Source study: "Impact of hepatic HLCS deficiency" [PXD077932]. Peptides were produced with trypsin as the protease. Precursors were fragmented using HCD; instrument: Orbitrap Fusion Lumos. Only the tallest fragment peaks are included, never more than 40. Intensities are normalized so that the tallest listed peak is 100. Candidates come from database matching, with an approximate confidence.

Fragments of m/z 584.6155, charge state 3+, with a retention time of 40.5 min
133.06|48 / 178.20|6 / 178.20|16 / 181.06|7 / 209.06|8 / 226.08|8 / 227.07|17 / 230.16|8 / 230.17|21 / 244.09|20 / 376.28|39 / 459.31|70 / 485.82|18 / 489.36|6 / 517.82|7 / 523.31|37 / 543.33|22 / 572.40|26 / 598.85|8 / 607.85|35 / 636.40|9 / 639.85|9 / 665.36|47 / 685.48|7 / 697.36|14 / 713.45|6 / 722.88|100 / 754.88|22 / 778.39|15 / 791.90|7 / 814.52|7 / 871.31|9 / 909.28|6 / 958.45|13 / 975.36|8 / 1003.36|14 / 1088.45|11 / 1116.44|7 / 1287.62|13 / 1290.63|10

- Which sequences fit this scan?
  DQDDEDRELIM[+15.9949]K[+229.1629] (very high)

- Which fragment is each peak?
  722.88 (y10-CH4SO^2), 459.31 (y2-CH4SO), 665.36 (y9-CH4SO^2), 376.28 (y1), 523.31 (y2), 607.85 (y8-CH4SO^2), 572.40 (y3-CH4SO), 754.88 (y10^2), 230.17 (whole tag), 244.09 (b2), 485.82 (y6-CH4SO^2), 227.07 (b2-NH3), 697.36 (y9^2), 1003.36 (b8), 1088.45 (a9), 636.40 (y3), 639.85 (y8^2), 226.08 (b2-H2O), 975.36 (a8), 685.48 (y4-CH4SO), 1116.44 (b9), 814.52 (y5-CH4SO), 517.82 (y6^2)

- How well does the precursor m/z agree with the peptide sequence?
  The computed m/z is 584.6155; the error is therefore 0.0 ppm.

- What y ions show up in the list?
  y1, y2, y3, y6, y8, y9 and y10.

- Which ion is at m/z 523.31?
  The ion observed at m/z 523.31 is y2. It represents the last 2 residues (MK), charge 1+.